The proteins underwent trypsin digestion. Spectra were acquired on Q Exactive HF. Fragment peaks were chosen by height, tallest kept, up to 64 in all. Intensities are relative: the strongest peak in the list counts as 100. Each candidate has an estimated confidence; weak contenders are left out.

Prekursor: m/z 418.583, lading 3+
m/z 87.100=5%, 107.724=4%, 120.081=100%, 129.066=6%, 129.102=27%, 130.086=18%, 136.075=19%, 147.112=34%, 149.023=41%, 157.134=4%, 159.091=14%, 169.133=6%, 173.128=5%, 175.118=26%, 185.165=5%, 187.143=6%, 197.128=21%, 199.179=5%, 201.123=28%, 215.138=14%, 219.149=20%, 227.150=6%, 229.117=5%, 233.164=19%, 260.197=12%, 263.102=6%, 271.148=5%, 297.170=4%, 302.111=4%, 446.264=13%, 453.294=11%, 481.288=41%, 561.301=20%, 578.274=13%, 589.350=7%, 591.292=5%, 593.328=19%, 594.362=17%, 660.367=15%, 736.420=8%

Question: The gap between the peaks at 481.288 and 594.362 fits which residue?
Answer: Between the peaks lies a gap of 113.074, matching leucine or isoleucine (L/I), for which the residue mass is 113.084.

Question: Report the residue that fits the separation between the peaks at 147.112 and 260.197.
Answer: Peak-to-peak difference 113.085; matches leucine or isoleucine (L/I), residue mass 113.084.

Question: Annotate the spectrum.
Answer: [(147.112, "y1+ +K"), (260.197, "y2+ +I"), (561.301, "y4+ +DW"), (660.367, "y5+ +V"), (271.148, "b2+ +NR"), (481.288, "b4+ +PI"), (594.362, "b5+ +I"), (129.102, "y1-H2O+"), (130.086, "y1-NH3+"), (453.294, "a4+"), (159.091, "imm. W")]

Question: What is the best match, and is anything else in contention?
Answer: NRPIIVDWIK
Confidence: 0.99
Other contenders: -

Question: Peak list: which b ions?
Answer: b2, b4 and b5.

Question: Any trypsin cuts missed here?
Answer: No, none.

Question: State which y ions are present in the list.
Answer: y1, y2, y4 and y5.

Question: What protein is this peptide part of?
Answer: Aminopeptidase N (A0A7M7QIJ2), residues 890 to 899.